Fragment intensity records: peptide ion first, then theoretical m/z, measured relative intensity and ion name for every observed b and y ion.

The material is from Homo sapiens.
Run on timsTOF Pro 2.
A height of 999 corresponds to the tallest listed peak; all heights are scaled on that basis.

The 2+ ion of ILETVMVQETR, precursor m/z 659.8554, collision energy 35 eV
m/z 227.1754, rel 190, assignment b2;
m/z 276.1666, rel 144, assignment y2;
m/z 356.2180, rel 261, assignment b3;
m/z 405.2092, rel 200, assignment y3;
m/z 457.2657, rel 97, assignment b4;
m/z 533.2678, rel 298, assignment y4;
m/z 556.3341, rel 168, assignment b5;
m/z 632.3362, rel 659, assignment y5;
m/z 687.3746, rel 127, assignment b6;
m/z 763.3767, rel 999, assignment y6;
m/z 786.4430, rel 81, assignment b7;
m/z 862.4451, rel 709, assignment y7;
m/z 963.4928, rel 356, assignment y8;
m/z 1092.5354, rel 344, assignment y9;
m/z 1205.6195, rel 134, assignment y10

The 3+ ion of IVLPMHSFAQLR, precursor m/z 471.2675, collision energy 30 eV
m/z 326.2438, rel 349, assignment b3;
m/z 429.7327, rel 772, assignment y7^2;
m/z 487.2987, rel 245, assignment y4;
m/z 495.2529, rel 349, assignment y8^2;
m/z 543.7793, rel 560, assignment y9^2;
m/z 600.3214, rel 566, assignment y10^2;
m/z 634.3671, rel 372, assignment y5;
m/z 721.3992, rel 999, assignment y6;
m/z 858.4581, rel 420, assignment y7;
m/z 989.4985, rel 217, assignment y8;
m/z 1086.5513, rel 535, assignment y9

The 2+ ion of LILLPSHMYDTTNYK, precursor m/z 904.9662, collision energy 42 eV
m/z 227.1754, rel 40, assignment b2;
m/z 340.2595, rel 999, assignment b3;
m/z 424.2191, rel 203, assignment y3;
m/z 453.3435, rel 766, assignment b4;
m/z 626.3144, rel 230, assignment y5;
m/z 741.3414, rel 489, assignment y6;
m/z 904.4047, rel 290, assignment y7;
m/z 1035.4452, rel 354, assignment y8;
m/z 1183.6180, rel 668, assignment b10;
m/z 1356.5889, rel 375, assignment y11;
m/z 1499.7562, rel 175, assignment b13

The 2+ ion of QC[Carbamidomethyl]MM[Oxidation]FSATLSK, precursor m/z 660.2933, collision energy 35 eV
m/z 234.1448, rel 999, assignment y2;
m/z 448.2766, rel 480, assignment y4;
m/z 519.3137, rel 679, assignment y5;
m/z 606.3457, rel 896, assignment y6;
m/z 753.4141, rel 548, assignment y7;
m/z 900.4495, rel 891, assignment y8;
m/z 1031.4900, rel 508, assignment y9

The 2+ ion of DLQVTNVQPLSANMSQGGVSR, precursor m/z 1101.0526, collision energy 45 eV
m/z 357.1768, rel 857, assignment b3;
m/z 456.2453, rel 999, assignment b4;
m/z 770.4043, rel 754, assignment b7;
m/z 821.3934, rel 490, assignment y8;
m/z 898.4629, rel 935, assignment b8;
m/z 1093.5055, rel 593, assignment y11;
m/z 1303.6423, rel 664, assignment y13

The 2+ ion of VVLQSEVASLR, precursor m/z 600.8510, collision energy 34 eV
m/z 312.2282, rel 991, assignment b3;
m/z 375.2350, rel 999, assignment y3;
m/z 440.2867, rel 904, assignment b4;
m/z 446.2722, rel 666, assignment y4;
m/z 545.3406, rel 785, assignment y5;
m/z 656.3614, rel 904, assignment b6;
m/z 761.4152, rel 919, assignment y7;
m/z 889.4738, rel 309, assignment y8;
m/z 1002.5579, rel 634, assignment y9;
m/z 1101.6262, rel 555, assignment y10

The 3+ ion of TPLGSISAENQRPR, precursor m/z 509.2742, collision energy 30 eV
m/z 272.1717, rel 70, assignment y2;
m/z 312.1918, rel 52, assignment b3;
m/z 335.6908, rel 78, assignment y5^2;
m/z 369.2133, rel 70, assignment b4;
m/z 428.2728, rel 53, assignment y3;
m/z 479.2467, rel 85, assignment y8^2;
m/z 535.7887, rel 144, assignment y9^2;
m/z 556.3314, rel 34, assignment y4;
m/z 579.3047, rel 75, assignment y10^2;
m/z 607.8154, rel 999, assignment y11^2;
m/z 656.3614, rel 52, assignment b7;
m/z 664.3575, rel 535, assignment y12^2;
m/z 670.3743, rel 49, assignment y5;
m/z 676.3519, rel 60, assignment b13^2;
m/z 712.8839, rel 151, assignment y13^2;
m/z 799.4169, rel 28, assignment y6;
m/z 856.4411, rel 22, assignment b9;
m/z 870.4540, rel 55, assignment y7;
m/z 957.4861, rel 43, assignment y8;
m/z 970.4840, rel 27, assignment b10;
m/z 1214.6237, rel 38, assignment y11

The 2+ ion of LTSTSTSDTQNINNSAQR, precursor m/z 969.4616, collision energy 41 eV
m/z 575.2896, rel 956, assignment y5;
m/z 591.2985, rel 633, assignment b6;
m/z 689.3325, rel 627, assignment y6;
m/z 793.3574, rel 316, assignment b8;
m/z 802.4166, rel 999, assignment y7;
m/z 1022.4637, rel 757, assignment b10;
m/z 1044.5181, rel 807, assignment y9;
m/z 1145.5658, rel 739, assignment y10;
m/z 1260.5928, rel 490, assignment y11

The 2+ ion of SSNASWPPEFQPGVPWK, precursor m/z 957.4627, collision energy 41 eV
m/z 360.1514, rel 809, assignment b4;
m/z 430.2449, rel 717, assignment y3;
m/z 447.1834, rel 512, assignment b5;
m/z 633.2627, rel 999, assignment b6;
m/z 683.3875, rel 671, assignment y6;
m/z 730.3155, rel 476, assignment b7;
m/z 1087.5571, rel 512, assignment y9;
m/z 1184.6099, rel 640, assignment y10;
m/z 1231.5378, rel 815, assignment b11;
m/z 1281.6626, rel 359, assignment y11;
m/z 1467.7419, rel 190, assignment y12

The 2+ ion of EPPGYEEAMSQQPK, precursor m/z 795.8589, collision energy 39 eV
m/z 244.1656, rel 736, assignment y2;
m/z 324.1554, rel 457, assignment b3;
m/z 500.2827, rel 567, assignment y4;
m/z 587.3148, rel 50, assignment y5;
m/z 673.2828, rel 268, assignment b6;
m/z 718.3552, rel 919, assignment y6;
m/z 789.3923, rel 577, assignment y7;
m/z 918.4349, rel 999, assignment y8;
m/z 1047.4775, rel 760, assignment y9;
m/z 1091.4351, rel 517, assignment b10;
m/z 1210.5409, rel 184, assignment y10;
m/z 1364.6151, rel 323, assignment y12

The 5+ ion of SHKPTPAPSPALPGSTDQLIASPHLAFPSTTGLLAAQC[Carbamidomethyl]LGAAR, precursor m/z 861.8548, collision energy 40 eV
m/z 246.1561, rel 686, assignment y2;
m/z 317.1932, rel 639, assignment y3;
m/z 353.1932, rel 467, assignment b3;
m/z 374.2146, rel 607, assignment y4;
m/z 388.1976, rel 999, assignment y7^2;
m/z 423.7162, rel 677, assignment y8^2;
m/z 459.2347, rel 738, assignment y9^2;
m/z 487.2987, rel 355, assignment y5;
m/z 500.7642, rel 187, assignment b10^2;
m/z 515.7767, rel 854, assignment y10^2;
m/z 536.2827, rel 47, assignment b11^2;
m/z 551.2936, rel 448, assignment b5;
m/z 592.8248, rel 980, assignment b12^2;
m/z 647.3293, rel 574, assignment y6;
m/z 648.3464, rel 574, assignment b6;
m/z 669.8619, rel 285, assignment b14^2;
m/z 713.3779, rel 579, assignment b15^2;
m/z 719.3835, rel 527, assignment b7;
m/z 775.3879, rel 803, assignment y7;
m/z 816.4363, rel 514, assignment b8;
m/z 846.4250, rel 565, assignment y8;
m/z 885.4445, rel 602, assignment b18^2;
m/z 903.4683, rel 579, assignment b9;
m/z 917.4622, rel 654, assignment y9;
m/z 941.9865, rel 285, assignment b19^2;
m/z 1000.5211, rel 532, assignment b10;
m/z 1030.5463, rel 430, assignment y10;
m/z 1071.5582, rel 453, assignment b11;
m/z 1076.5702, rel 243, assignment y21^2;
m/z 1184.6422, rel 625, assignment b12;
m/z 1268.6888, rel 364, assignment y25^2;
m/z 1489.7792, rel 121, assignment y15;
m/z 1581.8146, rel 588, assignment b32^2

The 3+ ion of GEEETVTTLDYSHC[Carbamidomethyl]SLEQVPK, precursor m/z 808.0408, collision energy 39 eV
m/z 244.1656, rel 344, assignment y2;
m/z 316.1139, rel 344, assignment b3;
m/z 343.2340, rel 337, assignment y3;
m/z 445.1565, rel 572, assignment b4;
m/z 471.2926, rel 604, assignment y4;
m/z 546.2042, rel 319, assignment b5;
m/z 549.2740, rel 358, assignment y9^2;
m/z 600.3351, rel 264, assignment y5;
m/z 645.2726, rel 999, assignment b6;
m/z 674.3217, rel 507, assignment y11^2;
m/z 713.4192, rel 243, assignment y6;
m/z 731.8203, rel 561, assignment b13^2;
m/z 731.8352, rel 518, assignment y12^2;
m/z 746.3203, rel 282, assignment b7;
m/z 788.3772, rel 771, assignment y13^2;
m/z 800.4512, rel 40, assignment y7;
m/z 838.9011, rel 528, assignment y14^2;
m/z 889.4249, rel 767, assignment y15^2;
m/z 938.9591, rel 821, assignment y16^2;
m/z 960.4819, rel 174, assignment y8;
m/z 989.4830, rel 442, assignment y17^2;
m/z 1054.0043, rel 351, assignment y18^2;
m/z 1097.5408, rel 279, assignment y9;
m/z 1118.5255, rel 405, assignment y19^2;
m/z 1184.5729, rel 380, assignment y10

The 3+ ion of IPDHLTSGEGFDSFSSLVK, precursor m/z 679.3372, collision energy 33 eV
m/z 463.2299, rel 569, assignment b4;
m/z 475.7325, rel 563, assignment b9^2;
m/z 504.2433, rel 808, assignment b10^2;
m/z 533.3293, rel 521, assignment y5;
m/z 576.3140, rel 425, assignment b5;
m/z 577.7775, rel 797, assignment b11^2;
m/z 677.3617, rel 271, assignment b6;
m/z 678.8069, rel 744, assignment b13^2;
m/z 680.3978, rel 553, assignment y6;
m/z 764.3937, rel 478, assignment b7;
m/z 767.4298, rel 606, assignment y7;
m/z 839.3732, rel 994, assignment b16^2;
m/z 882.4567, rel 617, assignment y8;
m/z 950.4578, rel 999, assignment b9;
m/z 1007.4792, rel 521, assignment b10;
m/z 1086.5466, rel 340, assignment y10;
m/z 1269.5746, rel 128, assignment b12